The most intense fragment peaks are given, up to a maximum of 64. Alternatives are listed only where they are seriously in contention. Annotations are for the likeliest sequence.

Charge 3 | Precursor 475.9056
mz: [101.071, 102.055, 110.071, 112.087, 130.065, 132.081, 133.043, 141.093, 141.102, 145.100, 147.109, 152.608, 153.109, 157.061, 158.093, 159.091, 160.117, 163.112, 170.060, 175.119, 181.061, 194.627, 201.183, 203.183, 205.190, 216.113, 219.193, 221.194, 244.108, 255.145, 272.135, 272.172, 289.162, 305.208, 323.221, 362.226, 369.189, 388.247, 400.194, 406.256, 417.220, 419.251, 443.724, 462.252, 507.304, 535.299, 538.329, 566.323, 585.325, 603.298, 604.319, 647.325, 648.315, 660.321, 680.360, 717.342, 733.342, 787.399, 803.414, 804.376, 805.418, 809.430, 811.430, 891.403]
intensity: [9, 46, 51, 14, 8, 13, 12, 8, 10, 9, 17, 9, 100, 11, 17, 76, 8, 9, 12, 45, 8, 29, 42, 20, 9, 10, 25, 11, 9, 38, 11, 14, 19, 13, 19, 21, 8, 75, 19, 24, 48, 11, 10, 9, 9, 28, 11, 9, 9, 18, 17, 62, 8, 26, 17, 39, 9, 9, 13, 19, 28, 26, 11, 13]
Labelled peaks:
175.12 → y1
289.16 → y2
417.22 → y3
603.30 → y4
660.32 → y5
717.34 → y6
804.38 → y7
891.40 → y8
406.26 → b1
535.30 → b2
158.09 → y1-NH3
272.14 → y2-NH3
400.19 → y3-NH3
604.32 → b3-H2O
507.30 → a2
101.07 → imm(Q)
102.06 → imm(E)
112.09 → imm(R-NH3)
159.09 → imm(W)
Plausible peptides:
* [iTRAQ8plex]-TESSGGWQNR, very high
Mods: an iTRAQ 8-plex tag on the N-terminus; Monoisotopic mass: 1424.6951 Da; Explained intensity: 36%; Precursor neutral mass: 1424.695 Da; Residues the ladder does not order: none

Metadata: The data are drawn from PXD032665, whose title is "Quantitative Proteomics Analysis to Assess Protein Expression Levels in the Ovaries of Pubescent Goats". Sample from Capra hircus. Sample details: strain: Anhui white goat; material: ovary; itraq mix: prepubertal and pubertal ovaries. The enzyme used for digestion was trypsin. The instrument in this experiment was Q Exactive HF.